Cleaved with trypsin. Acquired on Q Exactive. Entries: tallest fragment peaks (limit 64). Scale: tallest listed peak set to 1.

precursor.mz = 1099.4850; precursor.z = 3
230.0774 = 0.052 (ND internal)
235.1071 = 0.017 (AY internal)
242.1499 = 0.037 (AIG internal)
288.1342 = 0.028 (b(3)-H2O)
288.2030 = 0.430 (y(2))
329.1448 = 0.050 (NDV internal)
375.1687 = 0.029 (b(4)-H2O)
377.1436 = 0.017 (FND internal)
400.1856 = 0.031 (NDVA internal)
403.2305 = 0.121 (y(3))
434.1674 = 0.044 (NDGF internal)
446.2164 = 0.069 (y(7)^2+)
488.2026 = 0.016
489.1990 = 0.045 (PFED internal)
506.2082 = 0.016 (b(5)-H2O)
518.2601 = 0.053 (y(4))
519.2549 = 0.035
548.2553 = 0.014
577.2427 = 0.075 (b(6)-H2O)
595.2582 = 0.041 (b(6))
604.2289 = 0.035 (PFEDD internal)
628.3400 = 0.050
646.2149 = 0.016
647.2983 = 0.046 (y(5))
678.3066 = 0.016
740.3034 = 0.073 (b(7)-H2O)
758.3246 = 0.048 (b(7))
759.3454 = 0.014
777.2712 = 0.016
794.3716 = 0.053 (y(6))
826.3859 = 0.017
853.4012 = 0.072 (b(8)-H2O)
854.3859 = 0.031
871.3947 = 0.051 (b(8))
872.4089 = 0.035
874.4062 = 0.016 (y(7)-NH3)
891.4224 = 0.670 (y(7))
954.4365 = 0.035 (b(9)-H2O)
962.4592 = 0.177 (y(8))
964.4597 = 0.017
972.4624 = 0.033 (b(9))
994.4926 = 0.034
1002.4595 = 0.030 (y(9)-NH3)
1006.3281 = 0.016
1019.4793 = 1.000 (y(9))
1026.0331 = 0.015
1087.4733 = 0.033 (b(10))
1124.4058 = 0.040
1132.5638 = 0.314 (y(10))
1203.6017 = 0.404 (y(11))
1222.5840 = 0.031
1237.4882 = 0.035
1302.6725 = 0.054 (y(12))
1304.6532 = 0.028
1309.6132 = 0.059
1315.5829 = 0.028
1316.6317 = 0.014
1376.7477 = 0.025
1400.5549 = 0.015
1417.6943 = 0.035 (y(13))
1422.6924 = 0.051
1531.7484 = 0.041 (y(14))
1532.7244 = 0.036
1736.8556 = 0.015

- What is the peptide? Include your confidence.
  FGTSMAYLTDMNNDGFNDVAIGAPFEDDLR - firm, 99%

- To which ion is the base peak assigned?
  You are looking at y(9) at m/z 1019.4793, which corresponds to the last 9 residues (GAPFEDDLR), charge 1+.

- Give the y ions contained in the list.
  y2, y3, y4, y5, y6, y7, y8, y9, y10, y11, y12, y13 and y14.

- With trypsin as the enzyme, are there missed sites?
  No missed sites.